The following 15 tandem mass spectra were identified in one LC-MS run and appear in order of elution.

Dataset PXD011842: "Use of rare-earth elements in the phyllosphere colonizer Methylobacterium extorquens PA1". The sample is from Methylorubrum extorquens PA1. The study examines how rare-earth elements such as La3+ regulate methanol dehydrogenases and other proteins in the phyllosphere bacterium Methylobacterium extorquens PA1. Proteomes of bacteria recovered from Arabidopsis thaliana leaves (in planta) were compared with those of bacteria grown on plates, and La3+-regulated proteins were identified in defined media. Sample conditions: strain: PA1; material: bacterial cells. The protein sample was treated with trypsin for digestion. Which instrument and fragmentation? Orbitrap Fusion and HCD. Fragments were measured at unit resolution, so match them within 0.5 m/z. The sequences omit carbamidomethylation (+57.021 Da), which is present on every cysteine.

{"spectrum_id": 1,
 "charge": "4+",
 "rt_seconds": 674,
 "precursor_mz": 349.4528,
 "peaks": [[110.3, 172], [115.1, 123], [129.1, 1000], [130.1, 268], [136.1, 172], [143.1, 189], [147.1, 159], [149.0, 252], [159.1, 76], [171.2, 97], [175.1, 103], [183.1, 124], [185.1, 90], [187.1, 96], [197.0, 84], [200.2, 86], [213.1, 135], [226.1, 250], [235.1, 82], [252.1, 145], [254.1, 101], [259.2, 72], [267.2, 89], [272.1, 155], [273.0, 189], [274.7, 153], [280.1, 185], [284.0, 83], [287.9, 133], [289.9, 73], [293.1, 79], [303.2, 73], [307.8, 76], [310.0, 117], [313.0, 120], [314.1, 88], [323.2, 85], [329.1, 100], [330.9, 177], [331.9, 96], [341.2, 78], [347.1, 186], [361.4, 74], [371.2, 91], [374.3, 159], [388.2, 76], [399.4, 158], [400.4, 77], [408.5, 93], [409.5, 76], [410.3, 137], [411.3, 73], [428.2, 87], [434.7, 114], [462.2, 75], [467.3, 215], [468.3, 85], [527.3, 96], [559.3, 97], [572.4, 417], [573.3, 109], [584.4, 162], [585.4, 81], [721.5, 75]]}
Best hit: KVLSVAVHNHYK
Probability correct: 0.99
Chemical formula: C64H103N19O16
Bond coverage: 7 of 11
Protein: ATP-dependent Clp protease ATP-binding subunit ClpX (clpX, A9W5F6)
Location: 85-96
Taxon: Methylorubrum extorquens
Measured neutral mass: 1393.782 Da
Residues whose order the peaks leave open: K1-V2, V7-H10
What each peak is: 129.1 [y1-H2O]; 136.1 [Y immonium]; 584.4 [y10(2+)]; 147.1 [y1]; 399.4 [y6(2+)]; 410.3 [b4-H2O]; 310.0 [y2]; 434.7 [y7(2+)]; 171.2 [b3(2+)]; 527.3 [b5]; 428.2 [b4]; 200.2 [a2]; 323.2 [b3-H2O or y8(3+)]; 293.1 [y2-NH3]; 341.2 [b3]

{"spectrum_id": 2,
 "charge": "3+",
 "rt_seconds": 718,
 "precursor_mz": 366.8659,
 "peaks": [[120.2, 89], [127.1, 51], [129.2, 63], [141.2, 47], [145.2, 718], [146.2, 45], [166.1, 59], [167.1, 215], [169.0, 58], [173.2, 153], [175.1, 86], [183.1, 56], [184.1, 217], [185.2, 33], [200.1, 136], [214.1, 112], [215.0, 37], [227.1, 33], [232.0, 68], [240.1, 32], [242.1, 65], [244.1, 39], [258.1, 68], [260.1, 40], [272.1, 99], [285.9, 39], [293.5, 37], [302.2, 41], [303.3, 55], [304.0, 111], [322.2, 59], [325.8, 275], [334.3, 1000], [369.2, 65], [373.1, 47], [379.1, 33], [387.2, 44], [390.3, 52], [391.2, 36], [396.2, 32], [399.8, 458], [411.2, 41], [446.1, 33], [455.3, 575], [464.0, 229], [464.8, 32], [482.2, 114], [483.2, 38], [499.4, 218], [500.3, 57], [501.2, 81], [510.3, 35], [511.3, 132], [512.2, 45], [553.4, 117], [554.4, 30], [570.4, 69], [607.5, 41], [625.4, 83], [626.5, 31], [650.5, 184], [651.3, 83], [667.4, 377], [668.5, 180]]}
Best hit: TAQMPAARPR
Probability correct: 0.99
Chemical formula: C45H79N17O13S
Bond coverage: 7 of 9
Measured neutral mass: 1097.576 Da
Residues whose order the peaks leave open: T1-A2, A7-R8
What each peak is: 334.3 [y6(2+)]; 145.2 [a2]; 399.8 [y7(2+)]; 667.4 [y6]; 464.0 [y8(2+)]; 499.4 [y4]; 668.5 [y6 isotope]; 173.2 [b2]; 511.3 [b5-H2O]; 553.4 [y5-NH3]; 272.1 [y2]; 175.1 [y1]; 570.4 [y5]; 500.3 [y4 isotope]; 554.4 [y5-NH3 isotope]

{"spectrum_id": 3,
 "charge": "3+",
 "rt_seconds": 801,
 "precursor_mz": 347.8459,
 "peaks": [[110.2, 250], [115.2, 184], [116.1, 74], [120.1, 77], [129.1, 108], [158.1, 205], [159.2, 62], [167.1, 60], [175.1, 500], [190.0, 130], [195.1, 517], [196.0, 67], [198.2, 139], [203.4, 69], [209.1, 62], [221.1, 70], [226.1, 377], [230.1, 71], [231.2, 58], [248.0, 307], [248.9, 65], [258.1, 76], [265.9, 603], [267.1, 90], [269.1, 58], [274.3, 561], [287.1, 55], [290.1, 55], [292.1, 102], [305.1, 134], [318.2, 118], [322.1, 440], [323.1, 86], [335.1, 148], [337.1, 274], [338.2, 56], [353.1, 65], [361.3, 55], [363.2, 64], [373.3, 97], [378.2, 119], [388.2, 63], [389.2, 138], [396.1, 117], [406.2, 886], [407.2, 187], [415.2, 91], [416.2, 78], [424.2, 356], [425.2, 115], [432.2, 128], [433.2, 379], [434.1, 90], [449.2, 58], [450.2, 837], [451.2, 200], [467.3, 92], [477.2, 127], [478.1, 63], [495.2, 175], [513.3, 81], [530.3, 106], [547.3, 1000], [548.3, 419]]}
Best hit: HGAASAPQFR
Probability correct: 0.99
Chemical formula: C45H68N16O13
Bond coverage: 7 of 9
Protein: Large ribosomal subunit protein uL4 (rplD, A9W4Q2)
Location: 74-83
Taxon: Methylorubrum extorquens
Measured neutral mass: 1040.516 Da
Residues whose order the peaks leave open: H1-G2, S5-A6
What each peak is: 547.3 [y4]; 450.2 [y3]; 274.3 [y4(2+)]; 195.1 [b2]; 175.1 [y1]; 322.1 [y2]; 548.3 [y4 isotope]; 424.2 [b5 or y8(2+)]; 248.0 [b6(2+) or b3-H2O]; 337.1 [b4]; 158.1 [y1-NH3]; 451.2 [y3 isotope]; 495.2 [b6]; 389.2 [y7(2+)]; 305.1 [y2-NH3]; 432.2 [y3-H2O]; 477.2 [b6-H2O]; 120.1 [F immonium]; 167.1 [a2]

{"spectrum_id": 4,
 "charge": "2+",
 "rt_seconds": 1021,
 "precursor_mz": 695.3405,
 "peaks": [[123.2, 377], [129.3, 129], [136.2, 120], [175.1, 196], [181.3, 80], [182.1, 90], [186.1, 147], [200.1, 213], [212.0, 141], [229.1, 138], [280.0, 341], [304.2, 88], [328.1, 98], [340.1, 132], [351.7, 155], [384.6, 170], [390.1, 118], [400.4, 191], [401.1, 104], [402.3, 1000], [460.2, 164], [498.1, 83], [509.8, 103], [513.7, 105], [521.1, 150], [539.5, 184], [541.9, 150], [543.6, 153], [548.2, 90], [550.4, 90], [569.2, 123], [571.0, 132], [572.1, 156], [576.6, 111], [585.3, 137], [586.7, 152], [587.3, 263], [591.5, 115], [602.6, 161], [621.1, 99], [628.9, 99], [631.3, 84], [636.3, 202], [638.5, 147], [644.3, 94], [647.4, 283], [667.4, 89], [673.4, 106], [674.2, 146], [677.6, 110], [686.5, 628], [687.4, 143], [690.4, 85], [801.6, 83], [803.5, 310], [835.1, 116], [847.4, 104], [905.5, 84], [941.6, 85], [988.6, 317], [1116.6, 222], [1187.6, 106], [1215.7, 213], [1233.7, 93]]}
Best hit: GGAAGASDLTERER
Probability correct: 0.99
Chemical formula: C54H92N20O23
Bond coverage: 6 of 13
Protein: Glutathione synthetase (gshB, A0AAX3WL19)
Location: 238-251
Taxon: Methylorubrum extorquens
Measured neutral mass: 1388.666 Da
Residues whose order the peaks leave open: A4-D8, T10-R12
What each peak is: 686.5 [precursor-H2O(2+)]; 988.6 [y8-NH3]; 803.5 [y6]; 587.3 [b8]; 1116.6 [y10-NH3]; 1215.7 [b13]; 175.1 [y1]; 460.2 [y3 or y7(2+)]; 638.5 [y12(2+)]; 186.1 [b3]; 229.1 [a4]; 569.2 [b8-H2O]; 1187.6 [y11-NH3 or a13]; 673.4 [y5-NH3]; 304.2 [y2]; 690.4 [y5]

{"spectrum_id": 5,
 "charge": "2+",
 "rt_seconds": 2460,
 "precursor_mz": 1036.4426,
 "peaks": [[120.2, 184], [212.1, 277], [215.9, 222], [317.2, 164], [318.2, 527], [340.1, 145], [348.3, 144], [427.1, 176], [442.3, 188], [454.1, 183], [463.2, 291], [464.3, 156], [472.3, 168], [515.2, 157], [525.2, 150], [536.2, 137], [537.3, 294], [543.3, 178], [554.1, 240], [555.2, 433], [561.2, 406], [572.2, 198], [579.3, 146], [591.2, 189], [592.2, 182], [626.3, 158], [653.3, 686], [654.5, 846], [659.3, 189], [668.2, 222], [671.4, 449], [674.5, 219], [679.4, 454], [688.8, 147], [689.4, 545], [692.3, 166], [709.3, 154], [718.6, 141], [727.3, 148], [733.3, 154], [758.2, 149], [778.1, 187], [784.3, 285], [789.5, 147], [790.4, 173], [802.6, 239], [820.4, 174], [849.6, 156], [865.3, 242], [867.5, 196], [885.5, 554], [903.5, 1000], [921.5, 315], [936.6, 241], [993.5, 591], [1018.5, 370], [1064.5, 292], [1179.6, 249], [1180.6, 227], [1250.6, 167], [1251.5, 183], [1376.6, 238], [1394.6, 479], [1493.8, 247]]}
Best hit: ASASFDVGSADAGAGESEGGSSR
Probability correct: 0.99
Chemical formula: C81H126N26O38
Bond coverage: 11 of 22
Measured neutral mass: 2070.871 Da
Residues whose order the peaks leave open: A1-S4, G8-S9, A14-E16, S17-E18, G19-R23
What each peak is: 993.5 [y11]; 1394.6 [y16]; 679.4 [y7]; 561.2 [b6-H2O]; 1064.5 [y12]; 463.2 [y5]; 1179.6 [y13]; 1493.8 [y17]; 865.3 [y9 or a10]; 936.6 [y10]; 1376.6 [y16-H2O]; 1180.6 [y13 isotope]; 120.2 [F immonium]; 790.4 [y8-H2O]; 1250.6 [y14]; 317.2 [b4]; 464.3 [b5]; 579.3 [b6]

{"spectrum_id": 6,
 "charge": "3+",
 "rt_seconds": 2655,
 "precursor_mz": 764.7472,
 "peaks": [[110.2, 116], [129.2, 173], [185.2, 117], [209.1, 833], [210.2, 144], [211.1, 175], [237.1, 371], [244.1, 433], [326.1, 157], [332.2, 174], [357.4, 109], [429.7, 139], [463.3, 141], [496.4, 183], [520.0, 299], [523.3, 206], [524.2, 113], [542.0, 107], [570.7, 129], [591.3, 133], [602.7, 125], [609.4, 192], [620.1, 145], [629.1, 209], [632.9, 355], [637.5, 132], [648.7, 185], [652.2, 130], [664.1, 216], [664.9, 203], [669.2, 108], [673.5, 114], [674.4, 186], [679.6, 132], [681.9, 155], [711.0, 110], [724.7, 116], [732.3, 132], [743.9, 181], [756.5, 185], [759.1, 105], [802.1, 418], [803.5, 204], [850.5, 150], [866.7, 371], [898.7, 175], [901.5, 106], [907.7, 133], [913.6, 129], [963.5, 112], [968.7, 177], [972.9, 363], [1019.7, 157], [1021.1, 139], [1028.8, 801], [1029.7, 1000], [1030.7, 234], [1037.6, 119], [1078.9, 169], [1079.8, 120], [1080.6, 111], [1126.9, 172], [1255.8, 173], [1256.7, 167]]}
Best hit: HVLLVGHSGHPEVVGTMGQLPK
Probability correct: 0.90
Chemical formula: C102H166N30O28S
Bond coverage: 9 of 21
Protein: 4-hydroxy-3-methylbut-2-enyl diphosphate reductase (ispH, A0A1P8QTY5)
Location: 142-163
Taxon: Methylorubrum extorquens
Measured neutral mass: 2291.220 Da
Residues whose order the peaks leave open: H1-V2, V5-H7, S8-H10, P11-E12, V14-T16, M17-Q19, P21-K22
What each peak is: 1029.7 [y10]; 209.1 [a2]; 1028.8 [y20(2+)]; 244.1 [y2]; 237.1 [b2]; 1030.7 [y10 isotope]; 756.5 [b7]; 968.7 [b19(2+)]; 332.2 [b3-H2O]; 129.2 [y1-H2O]; 1255.8 [y12]; 1256.7 [y12 isotope]; 681.9 [b13(2+)]; 463.3 [b4]; 1037.6 [b10]; 673.5 [y6]; 357.4 [y3]

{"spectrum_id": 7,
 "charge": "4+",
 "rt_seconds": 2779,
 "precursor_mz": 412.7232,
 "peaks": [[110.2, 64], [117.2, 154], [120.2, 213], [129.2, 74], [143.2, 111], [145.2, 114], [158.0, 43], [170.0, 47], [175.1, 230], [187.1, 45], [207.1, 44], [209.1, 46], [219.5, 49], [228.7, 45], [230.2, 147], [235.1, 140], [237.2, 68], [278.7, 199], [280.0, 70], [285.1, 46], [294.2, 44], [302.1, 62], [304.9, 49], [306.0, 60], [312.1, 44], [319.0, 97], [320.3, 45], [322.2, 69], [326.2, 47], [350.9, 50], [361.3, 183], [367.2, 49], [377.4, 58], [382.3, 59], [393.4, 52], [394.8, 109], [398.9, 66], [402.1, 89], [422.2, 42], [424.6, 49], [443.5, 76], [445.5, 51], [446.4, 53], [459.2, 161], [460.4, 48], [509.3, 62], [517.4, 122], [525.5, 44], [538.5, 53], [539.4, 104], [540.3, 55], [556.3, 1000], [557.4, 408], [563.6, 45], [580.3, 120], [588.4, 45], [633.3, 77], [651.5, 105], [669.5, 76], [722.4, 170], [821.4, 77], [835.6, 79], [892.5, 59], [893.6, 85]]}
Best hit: SGIAAHGLSNALPHFR
Probability correct: 0.90
Chemical formula: C73H114N24O20
Bond coverage: 6 of 15
Measured neutral mass: 1646.864 Da
Residues whose order the peaks leave open: S1-G2, I3-A11
What each peak is: 556.3 [y4]; 557.4 [y4 isotope]; 175.1 [y1]; 120.2 [F immonium]; 278.7 [y4(2+)]; 722.4 [y6-H2O]; 459.2 [y3]; 117.2 [a2]; 230.2 [a3 or y3(2+)]; 145.2 [b2]; 651.5 [y5-H2O or y12-H2O(2+)]; 539.4 [y4-NH3]; 669.5 [y5]; 322.2 [y2]; 382.3 [b5-H2O]; 460.4 [y3 isotope]

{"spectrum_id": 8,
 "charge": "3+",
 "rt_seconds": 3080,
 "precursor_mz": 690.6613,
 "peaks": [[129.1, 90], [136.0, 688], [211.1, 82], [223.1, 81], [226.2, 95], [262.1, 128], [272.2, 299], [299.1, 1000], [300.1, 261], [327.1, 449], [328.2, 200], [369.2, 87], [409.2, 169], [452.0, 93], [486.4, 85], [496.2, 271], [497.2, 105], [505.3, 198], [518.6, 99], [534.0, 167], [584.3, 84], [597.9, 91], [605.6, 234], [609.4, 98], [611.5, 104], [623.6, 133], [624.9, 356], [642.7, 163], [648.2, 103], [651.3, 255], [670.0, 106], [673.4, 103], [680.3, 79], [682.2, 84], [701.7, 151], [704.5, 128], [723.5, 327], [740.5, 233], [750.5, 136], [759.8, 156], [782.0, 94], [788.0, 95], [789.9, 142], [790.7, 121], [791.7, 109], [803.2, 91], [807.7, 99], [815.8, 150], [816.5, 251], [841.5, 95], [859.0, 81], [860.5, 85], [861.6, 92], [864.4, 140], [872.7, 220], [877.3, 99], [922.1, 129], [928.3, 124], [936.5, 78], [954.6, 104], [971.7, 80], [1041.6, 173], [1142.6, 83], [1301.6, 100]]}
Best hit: YYINDTGTGNTFNLSHPR
Probability correct: 0.99
Chemical formula: C91H132N26O30
Bond coverage: 9 of 17
Protein: Glycogen debranching enzyme (glgX, A0A1S1P9I3)
Location: 320-337
Taxon: Methylorubrum extorquens
Measured neutral mass: 2068.962 Da
Residues whose order the peaks leave open: N4-T8, G9-N10, T11-F12, P17-R18
What each peak is: 299.1 [a2]; 136.0 [Y immonium]; 327.1 [b2]; 723.5 [y6]; 272.2 [y2]; 496.2 [y4]; 651.3 [b5-H2O or y12(2+)]; 409.2 [y3]; 815.8 [y15(2+)]; 928.3 [b8]; 497.2 [y4 isotope]; 609.4 [y5]; 788.0 [b14(2+)]; 486.4 [y8(2+)]; 1142.6 [y10]

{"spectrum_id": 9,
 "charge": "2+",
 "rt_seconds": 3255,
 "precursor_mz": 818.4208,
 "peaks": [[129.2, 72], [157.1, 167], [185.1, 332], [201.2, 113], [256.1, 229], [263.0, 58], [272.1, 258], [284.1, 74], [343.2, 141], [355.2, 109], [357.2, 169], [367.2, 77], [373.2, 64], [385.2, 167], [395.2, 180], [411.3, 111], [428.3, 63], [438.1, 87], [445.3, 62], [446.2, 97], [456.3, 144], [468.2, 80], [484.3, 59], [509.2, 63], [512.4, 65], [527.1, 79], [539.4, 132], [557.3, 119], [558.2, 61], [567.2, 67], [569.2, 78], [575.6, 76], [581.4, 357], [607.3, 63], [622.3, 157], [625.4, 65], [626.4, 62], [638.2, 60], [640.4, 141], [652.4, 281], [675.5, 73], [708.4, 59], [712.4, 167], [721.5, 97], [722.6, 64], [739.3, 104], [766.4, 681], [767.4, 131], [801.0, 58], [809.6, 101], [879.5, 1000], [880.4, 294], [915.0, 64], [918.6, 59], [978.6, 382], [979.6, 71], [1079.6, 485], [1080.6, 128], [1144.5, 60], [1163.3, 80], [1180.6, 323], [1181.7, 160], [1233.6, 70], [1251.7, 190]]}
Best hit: LAAEATTVINAGEYGR
Probability correct: 0.99
Chemical formula: C70H114N20O25
Bond coverage: 11 of 15
Protein: Replicative DNA helicase (dnaB, A0A1S1NYT4)
Location: 102-117
Taxon: Methylorubrum extorquens
Measured neutral mass: 1634.827 Da
Residues whose order the peaks leave open: L1-A2, G12-E13, Y14-R16
What each peak is: 879.5 [y8]; 766.4 [y7]; 1079.6 [y10]; 978.6 [y9]; 581.4 [y5]; 185.1 [b2]; 1180.6 [y11]; 880.4 [y8 isotope]; 652.4 [y6]; 256.1 [b3]; 1251.7 [y12]; 395.2 [y3]; 357.2 [a4]; 157.1 [y1-H2O or a2]; 385.2 [b4]; 1181.7 [y11 isotope]; 456.3 [b5]; 640.4 [b7-H2O]; 539.4 [b6-H2O]; 767.4 [y7 isotope]; 1080.6 [y10 isotope]; 557.3 [b6]; 809.6 [precursor-H2O(2+)]; 367.2 [b4-H2O]; 979.6 [y9 isotope]; 1233.6 [y12-H2O]; 428.3 [a5]

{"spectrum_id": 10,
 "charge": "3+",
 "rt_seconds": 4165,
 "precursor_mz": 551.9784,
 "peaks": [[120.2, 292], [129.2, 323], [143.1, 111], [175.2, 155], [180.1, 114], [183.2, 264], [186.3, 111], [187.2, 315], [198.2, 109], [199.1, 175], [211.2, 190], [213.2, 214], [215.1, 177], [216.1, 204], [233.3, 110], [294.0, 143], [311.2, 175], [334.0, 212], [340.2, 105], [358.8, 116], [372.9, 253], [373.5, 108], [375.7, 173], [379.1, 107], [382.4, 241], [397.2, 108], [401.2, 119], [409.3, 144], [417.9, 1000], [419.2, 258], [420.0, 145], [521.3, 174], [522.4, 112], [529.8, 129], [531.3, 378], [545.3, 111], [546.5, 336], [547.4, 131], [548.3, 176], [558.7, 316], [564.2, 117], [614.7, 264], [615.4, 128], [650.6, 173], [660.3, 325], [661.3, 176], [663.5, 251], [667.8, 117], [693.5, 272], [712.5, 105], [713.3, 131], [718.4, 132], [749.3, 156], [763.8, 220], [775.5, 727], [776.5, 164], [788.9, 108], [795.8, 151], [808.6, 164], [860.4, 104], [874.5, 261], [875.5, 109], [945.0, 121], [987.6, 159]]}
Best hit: QSLPLKLVDELGGER
Probability correct: 0.99
Chemical formula: C72H124N20O24
Bond coverage: 12 of 14
Measured neutral mass: 1652.913 Da
Residues whose order the peaks leave open: G12-E14
What each peak is: 417.9 [y4]; 775.5 [y7]; 531.3 [y5]; 660.3 [y6]; 558.7 [y10(2+)]; 614.7 [y11(2+)]; 874.5 [y8]; 663.5 [y12(2+)]; 763.8 [y14(2+)]; 216.1 [b2]; 661.3 [y6 isotope]; 199.1 [b2-NH3]; 311.2 [b3-H2O]; 521.3 [b5-H2O]; 776.5 [y7 isotope]; 987.6 [y9]; 175.2 [y1]; 401.2 [y4-NH3]; 875.5 [y8 isotope]

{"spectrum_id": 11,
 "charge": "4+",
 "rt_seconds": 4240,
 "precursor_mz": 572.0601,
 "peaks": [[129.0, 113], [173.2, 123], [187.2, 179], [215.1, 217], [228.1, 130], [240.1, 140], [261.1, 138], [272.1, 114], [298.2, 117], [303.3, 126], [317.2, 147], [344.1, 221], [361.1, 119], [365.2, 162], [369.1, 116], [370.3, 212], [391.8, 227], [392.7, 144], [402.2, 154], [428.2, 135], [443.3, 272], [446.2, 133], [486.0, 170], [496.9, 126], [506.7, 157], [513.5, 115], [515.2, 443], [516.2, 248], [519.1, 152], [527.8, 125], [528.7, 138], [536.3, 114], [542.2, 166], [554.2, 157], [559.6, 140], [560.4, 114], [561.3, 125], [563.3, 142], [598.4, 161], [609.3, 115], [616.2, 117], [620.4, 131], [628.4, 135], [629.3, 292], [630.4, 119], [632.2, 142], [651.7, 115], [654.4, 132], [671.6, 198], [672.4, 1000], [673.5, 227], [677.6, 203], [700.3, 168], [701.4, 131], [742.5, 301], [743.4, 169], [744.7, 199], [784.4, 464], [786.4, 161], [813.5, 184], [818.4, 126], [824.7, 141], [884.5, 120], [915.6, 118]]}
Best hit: TNDKLVILGGAMGTTALNPDGVK
Probability correct: 0.90
Chemical formula: C98H169N27O33S
Bond coverage: 6 of 22
Protein: Large ribosomal subunit protein uL10 (rplJ, A9W8N6)
Location: 99-121
Taxon: Methylorubrum extorquens
Measured neutral mass: 2284.211 Da
Residues whose order the peaks leave open: T1-I7, L8-T15, P19-D20, G21-K23
What each peak is: 784.4 [b7]; 515.2 [y5]; 742.5 [y7]; 629.3 [y6]; 813.5 [y8]; 743.4 [y7 isotope]; 303.3 [y3]; 630.4 [y6 isotope]

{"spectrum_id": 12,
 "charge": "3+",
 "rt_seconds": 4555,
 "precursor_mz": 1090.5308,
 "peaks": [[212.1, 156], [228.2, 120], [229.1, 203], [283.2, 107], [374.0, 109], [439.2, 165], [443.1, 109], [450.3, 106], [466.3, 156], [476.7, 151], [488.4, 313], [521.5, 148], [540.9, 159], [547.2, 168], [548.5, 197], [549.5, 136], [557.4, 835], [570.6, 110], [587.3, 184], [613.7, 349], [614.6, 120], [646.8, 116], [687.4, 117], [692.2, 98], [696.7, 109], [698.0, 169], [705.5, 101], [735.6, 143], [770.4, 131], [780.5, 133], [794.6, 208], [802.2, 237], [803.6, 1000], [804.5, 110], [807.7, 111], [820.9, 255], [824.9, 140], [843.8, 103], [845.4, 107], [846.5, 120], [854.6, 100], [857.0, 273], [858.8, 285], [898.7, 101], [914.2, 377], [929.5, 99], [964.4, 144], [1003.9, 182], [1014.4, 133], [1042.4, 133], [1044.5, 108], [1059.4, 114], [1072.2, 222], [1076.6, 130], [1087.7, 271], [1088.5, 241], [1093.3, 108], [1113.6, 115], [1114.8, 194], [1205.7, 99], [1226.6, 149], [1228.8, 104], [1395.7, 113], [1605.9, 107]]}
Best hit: CPNKDAEVQAIFYQPNSGYTGADGVVVEIK
Probability correct: 0.90
Chemical formula: C144H221N37O48S
Bond coverage: 10 of 29
Protein: 4-aminobutyrate aminotransferase (BK022_07610, A0A1S1P7B8)
Location: 97-126
Taxon: Methylorubrum extorquens
Measured neutral mass: 3268.571 Da
Residues whose order the peaks leave open: C1-V8, Y13-Q14, P15-N16, S17-Y19, T20-G21, A22-V26, V27-K30
What each peak is: 803.6 [y16(2+)]; 557.4 [b10(2+)]; 914.2 [b8]; 613.7 [b11(2+)]; 488.4 [y4]; 858.8 [y8 or y17-H2O(2+)]; 1087.7 [y11]; 794.6 [y16-H2O(2+)]; 1114.8 [y21(2+)]; 587.3 [y5 or a5]; 698.0 [y14(2+)]; 1226.6 [b11]; 1042.4 [b9]; 687.4 [b12(2+)]; 1113.6 [b10]; 1605.9 [y16]; 929.5 [y9]

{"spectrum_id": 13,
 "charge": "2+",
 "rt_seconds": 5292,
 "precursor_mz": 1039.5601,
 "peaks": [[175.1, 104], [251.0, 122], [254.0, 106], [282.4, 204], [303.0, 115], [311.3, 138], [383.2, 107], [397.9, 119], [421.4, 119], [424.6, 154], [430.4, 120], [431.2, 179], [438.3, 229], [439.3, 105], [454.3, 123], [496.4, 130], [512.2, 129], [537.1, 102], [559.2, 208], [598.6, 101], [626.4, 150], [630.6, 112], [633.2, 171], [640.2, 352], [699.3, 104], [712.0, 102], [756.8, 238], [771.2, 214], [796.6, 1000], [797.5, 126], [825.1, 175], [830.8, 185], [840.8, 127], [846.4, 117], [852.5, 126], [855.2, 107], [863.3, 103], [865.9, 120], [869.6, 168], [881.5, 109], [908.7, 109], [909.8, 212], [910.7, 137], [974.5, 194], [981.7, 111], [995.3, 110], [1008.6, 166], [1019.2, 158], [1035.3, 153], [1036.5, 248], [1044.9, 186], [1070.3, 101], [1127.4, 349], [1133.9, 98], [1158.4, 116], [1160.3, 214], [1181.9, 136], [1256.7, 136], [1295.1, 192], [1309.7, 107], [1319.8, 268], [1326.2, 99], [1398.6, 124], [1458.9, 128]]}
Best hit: TASLTAVDPEALLPPGDAALR
Probability correct: 0.90
Chemical formula: C91H152N24O31
Bond coverage: 7 of 20
Protein: Tyrosine recombinase XerC (xerC, A0A1P8QNY8)
Location: 4-24
Taxon: Methylorubrum extorquens
Measured neutral mass: 2077.106 Da
Residues whose order the peaks leave open: T1-D8, P9-A11, P15-D17, A18-L20
What each peak is: 796.6 [y8]; 1319.8 [y13]; 909.8 [y9]; 626.4 [b7-H2O]; 910.7 [y9 isotope]; 512.2 [y10(2+)]; 1458.9 [b15-H2O]; 797.5 [y8 isotope]; 430.4 [y4]; 175.1 [y1]; 699.3 [y7]

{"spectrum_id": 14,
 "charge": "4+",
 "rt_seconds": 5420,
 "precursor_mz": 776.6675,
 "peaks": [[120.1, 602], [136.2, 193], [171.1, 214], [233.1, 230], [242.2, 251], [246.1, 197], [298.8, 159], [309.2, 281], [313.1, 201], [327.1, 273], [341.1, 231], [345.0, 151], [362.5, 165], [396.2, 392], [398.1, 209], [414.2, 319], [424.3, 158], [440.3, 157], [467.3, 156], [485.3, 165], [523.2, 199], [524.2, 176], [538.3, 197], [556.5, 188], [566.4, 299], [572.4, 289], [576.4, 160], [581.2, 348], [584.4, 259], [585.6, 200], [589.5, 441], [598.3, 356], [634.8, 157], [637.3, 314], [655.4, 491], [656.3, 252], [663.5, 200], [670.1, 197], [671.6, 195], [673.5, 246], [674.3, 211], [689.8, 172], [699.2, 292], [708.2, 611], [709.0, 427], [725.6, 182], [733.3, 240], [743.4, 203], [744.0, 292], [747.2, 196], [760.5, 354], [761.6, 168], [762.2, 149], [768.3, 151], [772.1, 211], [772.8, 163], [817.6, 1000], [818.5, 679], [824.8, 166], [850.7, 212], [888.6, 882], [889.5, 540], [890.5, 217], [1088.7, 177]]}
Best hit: VAAATGLAPENVTFIYAPTQSLAGSTQVVAR
Probability correct: 0.99
Chemical formula: C138H223N37O44
Bond coverage: 14 of 30
Protein: Methenyltetrahydromethanopterin cyclohydrolase (mch, A0A1P8QVI0)
Location: 161-191
Taxon: Methylorubrum extorquens
Measured neutral mass: 3102.641 Da
Residues whose order the peaks leave open: V1-A2, G6-L7, P9-A17, P18-Q20, S21-L22, Q27-V29, A30-R31
What each peak is: 817.6 [y8]; 888.6 [y9]; 818.5 [y8 isotope]; 708.2 [y14(2+)]; 120.1 [F immonium]; 889.5 [y9 isotope]; 655.4 [b8]; 760.5 [y7]; 414.2 [b5]; 566.4 [b7-H2O]; 572.4 [y5]; 584.4 [b7]; 656.3 [b8 isotope]; 242.2 [b3]; 673.5 [y6]; 171.1 [b2]; 313.1 [b4]; 246.1 [y2]; 136.2 [Y immonium]; 1088.7 [y11]; 761.6 [y7 isotope]

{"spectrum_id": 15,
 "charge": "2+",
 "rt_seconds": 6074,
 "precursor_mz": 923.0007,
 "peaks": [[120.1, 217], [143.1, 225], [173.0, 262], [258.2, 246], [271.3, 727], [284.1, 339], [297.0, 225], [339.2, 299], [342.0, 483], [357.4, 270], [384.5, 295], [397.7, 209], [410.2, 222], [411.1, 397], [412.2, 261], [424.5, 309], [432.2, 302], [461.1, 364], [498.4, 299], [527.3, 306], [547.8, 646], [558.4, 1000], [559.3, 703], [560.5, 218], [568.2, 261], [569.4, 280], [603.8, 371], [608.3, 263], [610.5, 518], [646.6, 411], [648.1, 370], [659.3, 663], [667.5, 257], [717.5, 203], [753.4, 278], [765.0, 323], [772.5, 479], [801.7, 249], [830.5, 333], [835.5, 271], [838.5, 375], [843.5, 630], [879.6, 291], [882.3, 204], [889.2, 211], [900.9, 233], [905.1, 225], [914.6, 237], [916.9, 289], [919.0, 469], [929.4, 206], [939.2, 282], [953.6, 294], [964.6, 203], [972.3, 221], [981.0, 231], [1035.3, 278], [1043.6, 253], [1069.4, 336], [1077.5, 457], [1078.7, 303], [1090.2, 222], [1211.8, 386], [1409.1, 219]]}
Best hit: AAQALAEIYAALTPWQK
Probability correct: 0.99
Chemical formula: C86H133N21O24
Bond coverage: 9 of 16
Protein: Acetyl-coenzyme A carboxylase carboxyl transferase subunit alpha (accA, A0A1S1P006)
Location: 47-63
Taxon: Methylorubrum extorquens
Measured neutral mass: 1843.987 Da
Residues whose order the peaks leave open: L5-I8, Y9-A10, W15-K17
What each peak is: 558.4 [y4]; 271.3 [b3]; 659.3 [y5]; 843.5 [y7]; 342.0 [b4]; 772.5 [y6]; 1077.5 [y9]; 461.1 [y3]; 498.4 [a6]; 258.2 [y2-NH3]; 143.1 [b2]